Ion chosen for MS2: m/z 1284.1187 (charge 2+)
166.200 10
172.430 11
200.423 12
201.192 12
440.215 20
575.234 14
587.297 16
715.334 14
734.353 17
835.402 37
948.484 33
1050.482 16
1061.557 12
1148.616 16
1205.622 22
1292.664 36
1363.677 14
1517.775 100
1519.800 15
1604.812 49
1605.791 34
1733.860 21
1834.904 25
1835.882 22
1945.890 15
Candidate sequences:
1. GEGTLFQTESPQSGSILTEETEVK, probability 90%
PTMs: none | Precursor error: -2.2 ppm | Bonds covered: 11 of 23 | Protein match: Pre-B-cell leukemia transcription factor-interacting protein 1 (PBXIP1, Q96AQ6) | Position in protein: 58-81 | Protein's organism: Homo sapiens | Termini: one end was not made by the enzyme | Stretches of unproven order: G1-Q7, P11-Q12, E19-K24
Fragment matches: 440.22 b_5-H2O, 587.30 y_5-H2O, 715.33 b_7-H2O, 734.35 y_6, 835.40 y_7, 948.48 y_8, 1050.48 b_10, 1061.56 y_9, 1148.62 y_10, 1205.62 y_11, 1292.66 y_12, 1517.78 y_14, 1604.81 y_15, 1733.86 y_16, 1834.90 y_17, 1945.89 b_19-NH3

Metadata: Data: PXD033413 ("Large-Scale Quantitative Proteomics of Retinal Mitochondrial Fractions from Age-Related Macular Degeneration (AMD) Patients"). The sample was obtained from Homo sapiens. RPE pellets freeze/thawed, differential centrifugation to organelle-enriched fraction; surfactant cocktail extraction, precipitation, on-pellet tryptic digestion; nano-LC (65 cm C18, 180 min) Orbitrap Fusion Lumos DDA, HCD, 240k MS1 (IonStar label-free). Recorded for this sample: material: retinal pigment epithelium, organelle-enriched fraction; clinical group: early AMD (Minnesota Grading System stage 2). Protease used: trypsin. Data acquired on Orbitrap Fusion Lumos.